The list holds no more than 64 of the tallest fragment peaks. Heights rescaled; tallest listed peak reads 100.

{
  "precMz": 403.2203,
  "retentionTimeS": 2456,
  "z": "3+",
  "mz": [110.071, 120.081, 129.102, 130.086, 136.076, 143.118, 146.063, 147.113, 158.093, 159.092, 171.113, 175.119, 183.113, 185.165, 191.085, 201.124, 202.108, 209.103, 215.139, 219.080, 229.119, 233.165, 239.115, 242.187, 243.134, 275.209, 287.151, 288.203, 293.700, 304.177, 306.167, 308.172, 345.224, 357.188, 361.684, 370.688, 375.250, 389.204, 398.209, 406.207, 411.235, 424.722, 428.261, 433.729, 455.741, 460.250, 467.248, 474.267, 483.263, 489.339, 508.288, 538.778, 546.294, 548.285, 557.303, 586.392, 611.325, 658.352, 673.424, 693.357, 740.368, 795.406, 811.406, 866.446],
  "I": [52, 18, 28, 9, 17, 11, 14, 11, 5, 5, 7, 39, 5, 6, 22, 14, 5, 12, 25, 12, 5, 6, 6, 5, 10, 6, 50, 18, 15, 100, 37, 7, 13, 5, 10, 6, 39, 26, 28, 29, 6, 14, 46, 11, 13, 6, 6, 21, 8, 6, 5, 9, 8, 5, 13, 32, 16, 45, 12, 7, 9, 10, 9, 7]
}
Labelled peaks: 110.071 imm(H) | 158.093 y1-NH3 | 175.119 y1 | 215.139 a2 | 243.134 b2 | 308.172 int VAH | 389.204 y7-H2O++ | 398.209 y7++ | 411.235 y4-NH3 | 424.722 y8-H2O++ | 428.261 y4 | 433.729 y8++ | 483.263 y9++ | 538.778 y10-H2O++ | 557.303 y5 | 658.352 y6 | 795.406 y7 | 866.446 y8
Putative peptide: LEVAHTEPGVR [0.99]
Modifications: none
Elemental formula: C52H86N16O17
Theoretical neutral mass: 1206.6357 Da
Precursor mass error: +2.8 ppm
Share of listed intensity explained: 34%
Observed mass: 1206.639 Da
Peptide ends: one end was not made by the enzyme
Order taken from the database: L1-E2, P8-V10

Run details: The sample was digested using trypsin. Which instrument and fragmentation? Orbitrap Exploris 480 and HCD.